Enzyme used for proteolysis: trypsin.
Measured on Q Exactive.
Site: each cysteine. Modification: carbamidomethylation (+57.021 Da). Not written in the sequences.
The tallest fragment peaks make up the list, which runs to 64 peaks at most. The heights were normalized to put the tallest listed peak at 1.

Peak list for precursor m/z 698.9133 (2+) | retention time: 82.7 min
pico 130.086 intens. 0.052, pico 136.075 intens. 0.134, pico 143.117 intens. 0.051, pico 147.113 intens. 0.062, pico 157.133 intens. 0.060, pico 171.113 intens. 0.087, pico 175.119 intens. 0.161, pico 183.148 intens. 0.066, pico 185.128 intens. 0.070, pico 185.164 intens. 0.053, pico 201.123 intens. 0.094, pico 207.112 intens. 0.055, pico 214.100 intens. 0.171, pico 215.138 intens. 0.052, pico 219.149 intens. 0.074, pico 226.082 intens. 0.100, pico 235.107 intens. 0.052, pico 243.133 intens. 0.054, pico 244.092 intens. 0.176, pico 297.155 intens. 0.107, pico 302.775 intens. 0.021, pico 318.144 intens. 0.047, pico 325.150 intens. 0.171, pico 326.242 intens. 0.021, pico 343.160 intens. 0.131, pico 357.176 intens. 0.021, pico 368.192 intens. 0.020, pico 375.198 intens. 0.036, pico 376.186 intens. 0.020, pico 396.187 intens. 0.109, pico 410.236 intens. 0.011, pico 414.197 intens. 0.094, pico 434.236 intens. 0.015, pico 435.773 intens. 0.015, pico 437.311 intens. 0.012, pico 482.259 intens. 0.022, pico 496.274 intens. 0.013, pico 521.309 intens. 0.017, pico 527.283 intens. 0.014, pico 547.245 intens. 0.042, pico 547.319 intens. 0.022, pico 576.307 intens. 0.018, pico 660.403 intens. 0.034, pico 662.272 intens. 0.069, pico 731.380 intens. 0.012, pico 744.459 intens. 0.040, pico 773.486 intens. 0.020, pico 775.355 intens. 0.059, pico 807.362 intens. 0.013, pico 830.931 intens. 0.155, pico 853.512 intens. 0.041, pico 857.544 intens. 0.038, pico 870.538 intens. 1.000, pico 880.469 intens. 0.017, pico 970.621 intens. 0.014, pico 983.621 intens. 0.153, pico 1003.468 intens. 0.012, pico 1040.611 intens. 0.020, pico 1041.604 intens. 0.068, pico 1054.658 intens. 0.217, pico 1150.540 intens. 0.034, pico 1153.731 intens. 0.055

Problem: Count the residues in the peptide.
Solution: It has 13 residues.

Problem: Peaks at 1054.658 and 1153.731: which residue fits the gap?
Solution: The match is valine (V): gap 99.073, residue mass 99.068.

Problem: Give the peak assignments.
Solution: 175.119 = y1, 434.236 = y4, 547.319 = y5, 660.403 = y6, 773.486 = y7, 870.538 = y8, 435.773 = y8(2+), 983.621 = y9, 1054.658 = y10, 1153.731 = y11, 244.092 = b2, 343.160 = b3, 414.197 = b4, 527.283 = b5, 853.512 = y8-17, 226.082 = b2-18, 325.150 = b3-18, 396.187 = b4-18, 143.117 = int VA-28, 157.133 = int AL-28, 171.113 = int VA, 185.128 = int AL, 215.138 = int LT, 437.311 = int LPLL

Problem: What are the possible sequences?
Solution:
* ENVALPLLLTGTR 99%

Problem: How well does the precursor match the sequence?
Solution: The error is +2.5 ppm, given a calculated m/z of 698.9116.

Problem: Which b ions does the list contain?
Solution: b2, b3, b4 and b5.

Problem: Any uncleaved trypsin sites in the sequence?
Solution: No.

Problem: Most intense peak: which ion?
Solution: It is y8 at m/z 870.538: the last 8 residues (PLLLTGTR), charge 1+.